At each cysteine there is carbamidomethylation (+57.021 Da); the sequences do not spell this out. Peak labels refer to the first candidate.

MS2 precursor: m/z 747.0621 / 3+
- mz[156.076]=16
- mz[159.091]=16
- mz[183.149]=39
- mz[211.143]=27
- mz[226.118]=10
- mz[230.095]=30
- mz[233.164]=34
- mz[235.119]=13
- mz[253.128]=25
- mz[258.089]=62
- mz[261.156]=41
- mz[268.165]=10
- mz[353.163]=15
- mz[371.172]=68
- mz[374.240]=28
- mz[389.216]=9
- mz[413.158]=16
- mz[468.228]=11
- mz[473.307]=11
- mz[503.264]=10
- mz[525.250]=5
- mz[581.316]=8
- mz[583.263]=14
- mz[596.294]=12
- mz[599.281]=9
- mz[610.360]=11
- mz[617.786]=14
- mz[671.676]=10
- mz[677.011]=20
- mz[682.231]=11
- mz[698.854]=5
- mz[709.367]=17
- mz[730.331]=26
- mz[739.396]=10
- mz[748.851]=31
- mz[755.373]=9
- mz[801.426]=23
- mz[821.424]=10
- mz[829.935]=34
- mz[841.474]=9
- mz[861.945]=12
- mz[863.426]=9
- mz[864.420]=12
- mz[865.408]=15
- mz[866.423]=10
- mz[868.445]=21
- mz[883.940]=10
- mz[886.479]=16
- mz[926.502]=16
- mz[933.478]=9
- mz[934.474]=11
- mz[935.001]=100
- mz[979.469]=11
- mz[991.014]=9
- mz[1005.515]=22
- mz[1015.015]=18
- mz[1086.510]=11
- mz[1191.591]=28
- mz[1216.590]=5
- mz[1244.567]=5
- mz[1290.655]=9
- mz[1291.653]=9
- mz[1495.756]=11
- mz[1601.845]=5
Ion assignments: 261.16 (y2 +NK) | 374.24 (y3 +L) | 473.31 (y4 +V) | 610.36 (y5 +H) | 739.40 (y6 +E) | 868.45 (y7 +E) | 1005.52 (y8 +H) | 503.26 (y8 2+) | 1191.59 (y9 +W) | 596.29 (y9 2+) | 1290.66 (y10 +V) | 1601.85 (y13 +PLT) | 801.43 (y13 2+) | 829.94 (y14 2+ +G) | 886.48 (y15 2+ +L) | 935.00 (y16 2+ +P) | 1015.02 (y17 2+ +C) | 677.01 (y17 3+) | 709.37 (y18 3+ +P) | 211.14 (b2 +LP) | 371.17 (b3 +C) | 468.23 (b4 +P) | 581.32 (b5 +L) | 883.94 (b15 2+) | 933.48 (b16 2+ +V) | 821.42 (y14-NH3 2+) | 926.50 (y16-NH3 2+) | 353.16 (b3-H2O) | 183.15 (a2) | 230.10 (int(PC-CO)) | 258.09 (int(PC)) | 268.17 (int(PLG)) | 525.25 (int(PCPLG)) | 159.09 (immonium W) | 1291.65 (y10 13C)
Shortlist:
1. LPCPLGPLTVWHEEHVLNK, 99%
Modifications: only the fixed ones
Chemical formula: C103H159N27O27S
Calculated mass: 2238.1619 Da
Precursor error: +1.1 ppm
Intensity explained: 67%
Backbone bonds with an ion: 15 of 18
Source protein: Disks large-associated protein 5 (DLGAP5, Q15398)
Location: 379-397
Order not fixed by the main ion series: P7-T9, N18-K19

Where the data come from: Species sampled: Homo sapiens. Conditions of this sample: strain: K562; treatment: none (nuclear proteome); extract: nuclear extract, FASP digest; method: label-free, SAX fractionation; fraction: SAX pH 5. Digestion enzyme: trypsin. The fragmentation method was HCD.